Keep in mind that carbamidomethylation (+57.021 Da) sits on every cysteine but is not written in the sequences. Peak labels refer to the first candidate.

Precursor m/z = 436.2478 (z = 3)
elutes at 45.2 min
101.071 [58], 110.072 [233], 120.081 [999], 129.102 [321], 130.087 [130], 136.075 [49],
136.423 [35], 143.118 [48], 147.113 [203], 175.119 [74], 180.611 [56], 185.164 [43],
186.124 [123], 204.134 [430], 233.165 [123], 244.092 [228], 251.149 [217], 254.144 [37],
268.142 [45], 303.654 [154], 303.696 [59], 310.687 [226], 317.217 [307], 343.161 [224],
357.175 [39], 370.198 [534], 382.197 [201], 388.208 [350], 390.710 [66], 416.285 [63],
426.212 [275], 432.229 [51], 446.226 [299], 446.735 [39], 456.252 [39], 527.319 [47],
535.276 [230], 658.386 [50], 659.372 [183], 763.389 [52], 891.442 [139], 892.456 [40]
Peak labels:
- y1, 147.113
- y2, 204.134
- y3, 317.217
- y4, 416.285
- y6, 659.372
- b2, 251.149
- b3, 388.208
- b4, 535.276
- b4^2, 268.142
- b6, 763.389
- b6^2, 382.197
- b7, 891.442
- b7^2, 446.226
- y1-H2O, 129.102
- y1-NH3, 130.087
- y2-H2O, 186.124
- y5-NH3, 527.319
- b3-H2O, 370.198
- DQ internal, 244.092
- DQV internal, 343.161
- IDQ internal, 357.175
- Imm-Q, 101.071
- Imm-H, 110.072
- Imm-F, 120.081
Candidate: HLHFIDQVIGK
Probability: 99%
Mods: none
Chemical formula: C61H95N17O15
Precursor error: +1.7 ppm
Precursor neutral mass: 1305.722 Da
Order taken from the database: H1-L2

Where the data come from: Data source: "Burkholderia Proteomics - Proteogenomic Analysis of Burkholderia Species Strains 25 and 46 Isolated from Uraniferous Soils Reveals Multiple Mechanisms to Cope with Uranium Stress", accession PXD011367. The sample was taken from Burkholderia sp. H5.7(2011). Proteolysis was carried out with trypsin. The instrument used was Q Exactive.